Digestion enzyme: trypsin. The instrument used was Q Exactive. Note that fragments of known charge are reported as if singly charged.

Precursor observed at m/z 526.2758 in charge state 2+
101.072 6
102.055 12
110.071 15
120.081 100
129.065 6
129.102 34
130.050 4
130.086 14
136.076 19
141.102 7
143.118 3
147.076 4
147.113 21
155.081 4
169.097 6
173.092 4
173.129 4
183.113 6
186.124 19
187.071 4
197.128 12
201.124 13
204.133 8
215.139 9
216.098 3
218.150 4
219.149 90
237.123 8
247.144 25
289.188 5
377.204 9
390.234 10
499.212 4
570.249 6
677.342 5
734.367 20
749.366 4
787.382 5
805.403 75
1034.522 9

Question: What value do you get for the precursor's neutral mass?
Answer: 1050.537 Da = 2 × (m/z − 1.00728).

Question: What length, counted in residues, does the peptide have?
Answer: Number of residues: 11.

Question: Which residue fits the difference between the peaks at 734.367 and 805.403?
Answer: Delta = 71.036; match: alanine (A) (residue mass 71.037).

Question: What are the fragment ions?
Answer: 147.113 -> y1 +K, 218.150 -> y2 +A, 289.188 -> y3 +A, 390.234 -> y4 +T, 677.342 -> y7 +SAE, 734.367 -> y8 +G, 805.403 -> y9 +A, 247.144 -> b2 +FV, 129.102 -> y1-H2O, 130.086 -> y1-NH3, 201.124 -> y2-NH3, 219.149 -> a2, 101.072 -> internal AG-CO, 129.065 -> internal AG, 155.081 -> internal TA-H2O, 173.092 -> internal TA, 216.098 -> internal AGS, 102.055 -> imm(E), 120.081 -> imm(F)

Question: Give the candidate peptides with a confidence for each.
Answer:
1. FVAGSAETAAK | 0.99

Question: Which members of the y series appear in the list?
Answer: y1, y2, y3, y4, y7, y8 and y9.

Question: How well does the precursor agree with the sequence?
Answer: The calculated m/z is 526.2746, so the error is +2.3 ppm.

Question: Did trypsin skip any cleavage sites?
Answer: Zero missed sites.